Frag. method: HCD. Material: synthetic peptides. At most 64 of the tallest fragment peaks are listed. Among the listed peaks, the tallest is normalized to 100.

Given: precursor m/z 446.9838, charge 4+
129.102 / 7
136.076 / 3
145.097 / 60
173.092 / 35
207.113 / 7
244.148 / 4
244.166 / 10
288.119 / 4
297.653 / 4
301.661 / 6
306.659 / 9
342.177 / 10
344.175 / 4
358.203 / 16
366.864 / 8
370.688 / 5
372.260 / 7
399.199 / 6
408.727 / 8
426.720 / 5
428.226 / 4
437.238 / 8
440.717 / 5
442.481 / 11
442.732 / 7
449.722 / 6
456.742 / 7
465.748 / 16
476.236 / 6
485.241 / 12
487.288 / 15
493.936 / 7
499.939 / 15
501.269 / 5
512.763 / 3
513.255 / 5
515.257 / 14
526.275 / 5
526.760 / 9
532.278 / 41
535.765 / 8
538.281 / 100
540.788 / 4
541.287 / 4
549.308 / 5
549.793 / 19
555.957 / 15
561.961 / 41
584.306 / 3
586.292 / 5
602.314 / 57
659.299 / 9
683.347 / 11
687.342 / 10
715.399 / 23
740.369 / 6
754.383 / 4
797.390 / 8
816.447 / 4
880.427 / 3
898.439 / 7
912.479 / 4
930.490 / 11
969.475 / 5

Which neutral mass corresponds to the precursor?
By the relation M = (m/z − 1.00728) × 4, M is 1783.906 Da.

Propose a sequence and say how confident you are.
{"TADGRVSPAGGTLDDKPK": "almost certain, 99%"}

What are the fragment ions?
538.28 is y16^3+, 145.10 is a2, 602.31 is y5, 561.96 is y17^3+, 173.09 is b2, 715.40 is y6, 549.79 is y11^2+, 358.20 is y6^2+, 465.75 is y9^2+, 487.29 is y4, 499.94 is y15^3+, 485.24 is b11^2+, 930.49 is y9, 442.48 is precursor-H2O^4+, 687.34 is b7, 244.17 is y2, 526.76 is b12-H2O^2+, 535.77 is b12^2+, 437.24 is y8^2+, 408.73 is y7^2+, 366.86 is y11^3+, 456.74 is y9-H2O^2+, 129.10 is y1-H2O, 372.26 is y3, 442.73 is precursor-NH3^4+, 301.66 is y5^2+, 476.24 is b11-H2O^2+, 969.48 is b11, 501.27 is y10^2+, 244.15 is y4^2+, 912.48 is y9-H2O, 344.18 is b7^2+, 541.29 is y11-H2O^2+ isotope, 428.23 is internal-DGRV, 816.45 is y7, 540.79 is y11-H2O^2+, 288.12 is b3, 584.31 is y5-H2O

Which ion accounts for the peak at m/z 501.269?
What appears at m/z 501.269 is y10^2+, namely the last 10 residues (AGGTLDDKPK), charge 2+.

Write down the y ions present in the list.
y2, y3, y4, y5, y6, y7, y8, y9, y10, y11, y15, y16 and y17.

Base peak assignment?
m/z 538.281: y16^3+, the last 16 residues (DGRVSPAGGTLDDKPK), charge 3+.

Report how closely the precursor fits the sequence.
The m/z calculates to 446.9839, so the error is -0.2 ppm.